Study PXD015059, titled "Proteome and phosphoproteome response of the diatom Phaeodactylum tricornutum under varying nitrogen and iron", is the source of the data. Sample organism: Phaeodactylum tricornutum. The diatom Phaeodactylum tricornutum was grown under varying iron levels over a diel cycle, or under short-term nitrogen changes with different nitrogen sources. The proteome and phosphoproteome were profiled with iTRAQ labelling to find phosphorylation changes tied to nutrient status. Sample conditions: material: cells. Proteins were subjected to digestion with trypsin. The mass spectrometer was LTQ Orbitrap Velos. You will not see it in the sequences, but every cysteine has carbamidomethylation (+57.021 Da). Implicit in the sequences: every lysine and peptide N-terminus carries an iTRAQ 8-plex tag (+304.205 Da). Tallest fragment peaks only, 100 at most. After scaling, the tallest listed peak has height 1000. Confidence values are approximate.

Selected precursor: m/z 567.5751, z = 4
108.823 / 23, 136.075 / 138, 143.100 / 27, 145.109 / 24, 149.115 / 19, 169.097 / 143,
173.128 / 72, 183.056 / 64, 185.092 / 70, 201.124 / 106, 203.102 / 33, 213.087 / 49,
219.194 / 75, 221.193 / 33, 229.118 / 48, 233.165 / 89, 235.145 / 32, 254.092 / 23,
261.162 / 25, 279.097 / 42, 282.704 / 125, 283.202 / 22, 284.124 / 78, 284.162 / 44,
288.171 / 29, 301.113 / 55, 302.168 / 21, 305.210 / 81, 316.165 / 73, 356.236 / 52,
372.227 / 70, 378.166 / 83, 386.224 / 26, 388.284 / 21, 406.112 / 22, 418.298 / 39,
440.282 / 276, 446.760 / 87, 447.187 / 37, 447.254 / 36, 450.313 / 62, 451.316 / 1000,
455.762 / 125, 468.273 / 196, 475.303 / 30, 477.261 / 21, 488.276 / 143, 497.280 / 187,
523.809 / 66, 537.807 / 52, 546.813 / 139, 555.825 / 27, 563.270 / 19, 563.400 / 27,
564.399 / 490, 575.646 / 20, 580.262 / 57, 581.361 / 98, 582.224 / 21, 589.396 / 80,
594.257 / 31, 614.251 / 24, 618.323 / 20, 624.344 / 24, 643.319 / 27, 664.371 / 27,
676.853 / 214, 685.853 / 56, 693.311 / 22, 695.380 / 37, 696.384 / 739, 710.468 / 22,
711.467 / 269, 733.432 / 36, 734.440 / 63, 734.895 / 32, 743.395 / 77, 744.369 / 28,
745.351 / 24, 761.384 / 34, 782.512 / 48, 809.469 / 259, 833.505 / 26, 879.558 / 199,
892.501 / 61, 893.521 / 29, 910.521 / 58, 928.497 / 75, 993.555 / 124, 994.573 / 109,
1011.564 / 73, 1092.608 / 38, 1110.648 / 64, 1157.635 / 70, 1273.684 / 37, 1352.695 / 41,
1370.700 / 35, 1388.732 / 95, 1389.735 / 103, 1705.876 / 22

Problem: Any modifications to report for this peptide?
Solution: The answer is no.

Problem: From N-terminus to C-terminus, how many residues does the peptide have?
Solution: 14 amino acid residues.

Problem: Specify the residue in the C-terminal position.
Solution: K = lysine.

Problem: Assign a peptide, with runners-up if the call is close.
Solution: YLDITTVYDPAFLK
Certainty: 0.99

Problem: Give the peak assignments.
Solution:
- 451.316: y(1)
- 564.399: y(2)
- 282.704: y(2) 2+
- 711.467: y(3)
- 356.236: y(3) 2+
- 782.512: y(4)
- 879.558: y(5)
- 440.282: y(5) 2+
- 994.573: y(6)
- 1157.635: y(7)
- 468.273: b(1)
- 581.361: b(2)
- 696.384: b(3)
- 809.469: b(4)
- 910.521: b(5)
- 1011.564: b(6)
- 1273.684: b(8)
- 1388.732: b(9)
- 892.501: b(5)-H2O
- 993.555: b(6)-H2O
- 1092.608: b(7)-H2O
- 1370.700: b(9)-H2O
- 169.097: internal-PA
- 173.128: internal-TV-CO
- 185.092: internal-DP-CO
- 201.124: internal-TV
- 203.102: internal-TT
- 213.087: internal-DP
- 229.118: internal-LD
- 279.097: internal-YD
- 284.124: internal-DPA
- 302.168: internal-TTV
- 316.165: internal-PAF
- 378.166: internal-VYD
- 447.187: internal-YDPA
- 136.075: Imm-Y
- 305.210: cleaved tag
- 1389.735: b(9) M+1

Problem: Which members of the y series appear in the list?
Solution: y1, y2, y3, y4, y5, y6 and y7.

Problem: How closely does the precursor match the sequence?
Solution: The calculated m/z equals 567.5750; accordingly, the error equals +0.1 ppm.